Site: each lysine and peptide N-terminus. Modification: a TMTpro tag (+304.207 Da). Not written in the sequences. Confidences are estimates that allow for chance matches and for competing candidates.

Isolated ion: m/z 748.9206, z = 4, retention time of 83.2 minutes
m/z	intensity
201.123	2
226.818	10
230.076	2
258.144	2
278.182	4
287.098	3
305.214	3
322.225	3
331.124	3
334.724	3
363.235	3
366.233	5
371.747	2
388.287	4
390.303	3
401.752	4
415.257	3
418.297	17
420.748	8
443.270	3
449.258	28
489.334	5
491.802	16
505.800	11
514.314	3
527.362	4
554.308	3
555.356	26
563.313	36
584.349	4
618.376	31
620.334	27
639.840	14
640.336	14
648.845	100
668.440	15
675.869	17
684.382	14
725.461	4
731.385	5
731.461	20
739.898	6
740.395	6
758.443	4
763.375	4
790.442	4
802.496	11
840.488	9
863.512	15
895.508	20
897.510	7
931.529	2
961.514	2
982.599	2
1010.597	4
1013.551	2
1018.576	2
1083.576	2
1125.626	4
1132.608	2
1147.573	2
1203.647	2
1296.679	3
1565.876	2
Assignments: 763.375 = y6 | 961.514 = y8 +VV | 1147.573 = y10 +AD | 790.442 = y11++ +K | 895.508 = y13++ +PI | 418.297 = b1 +I | 489.334 = b2 +A | 618.376 = b3 +E | 731.461 = b4 +I | 802.496 = b5 +A | 1018.576 = b7 +TD | 1132.608 = b8 +N | 1203.647 = b9 +A | 584.349 = y5-CH4SO | 897.510 = y8-CH4SO | 1083.576 = y10-CH4SO | 758.443 = y11-CH4SO++ | 863.512 = y13-CH4SO++ | 390.303 = a1 | 331.124 = int(TDN) | 305.214 = tag ion
Leading candidate: IAEIATDNAPIKADVVDM(ox)VINR
ID confidence: firm, 99%
Competing matches: none in contention
Calculated monoisotopic mass: 2991.6560 Da | Precursor error: -0.9 ppm | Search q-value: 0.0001 | Protein: 2-methylcitrate dehydratase (Bd2500, Q6MKA6) | Residues: 25-46 | Observed mass: 2991.653 Da | Residues the ladder does not order: T6-D7, P10-I11, A13-D14, D17-R22

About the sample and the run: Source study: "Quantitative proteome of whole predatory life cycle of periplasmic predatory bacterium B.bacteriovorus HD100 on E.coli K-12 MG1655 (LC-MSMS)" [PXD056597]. Organism: Bdellovibrio bacteriovorus HD100. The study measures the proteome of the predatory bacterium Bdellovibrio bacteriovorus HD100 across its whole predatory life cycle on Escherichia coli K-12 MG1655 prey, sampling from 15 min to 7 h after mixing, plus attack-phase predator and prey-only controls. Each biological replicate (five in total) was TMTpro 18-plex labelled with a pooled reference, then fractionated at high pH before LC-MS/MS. Sample conditions: strain: HD100 and K-12 MG1655; material: cell pellet; genotype: wild type; medium: Ca/HEPES buffer. Proteolytic enzyme: trypsin. The measurements were made on Orbitrap Fusion Lumos.